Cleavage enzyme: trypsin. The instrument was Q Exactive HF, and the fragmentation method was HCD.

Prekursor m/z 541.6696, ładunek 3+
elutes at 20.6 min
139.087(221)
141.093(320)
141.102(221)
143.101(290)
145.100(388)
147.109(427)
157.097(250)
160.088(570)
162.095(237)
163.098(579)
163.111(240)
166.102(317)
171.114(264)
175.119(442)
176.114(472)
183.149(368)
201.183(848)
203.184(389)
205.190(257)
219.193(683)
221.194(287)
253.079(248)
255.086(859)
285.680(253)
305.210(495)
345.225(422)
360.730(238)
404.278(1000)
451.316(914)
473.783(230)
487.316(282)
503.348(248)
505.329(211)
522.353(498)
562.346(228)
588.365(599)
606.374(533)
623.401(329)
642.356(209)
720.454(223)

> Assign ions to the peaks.
451.32 [y1] | 522.35 [y2] | 623.40 [y3] | 720.45 [y4] | 360.73 [y4(2+)] | 404.28 [b1] | 505.33 [b2] | 606.37 [b3] | 487.32 [b2-H2O] | 588.37 [b3-H2O] | 305.21 [tag ion]

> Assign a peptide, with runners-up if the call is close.
(+304.21)-VTTPISPTAK(+304.21)
Estimated probability: 99%

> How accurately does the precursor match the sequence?
The computed m/z is 541.6694; the error is therefore +0.3 ppm.

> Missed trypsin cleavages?
No site was missed.

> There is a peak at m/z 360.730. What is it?
Ion y4(2+) is the peak at m/z 360.730: the last 4 residues (PTAK), charge 2+.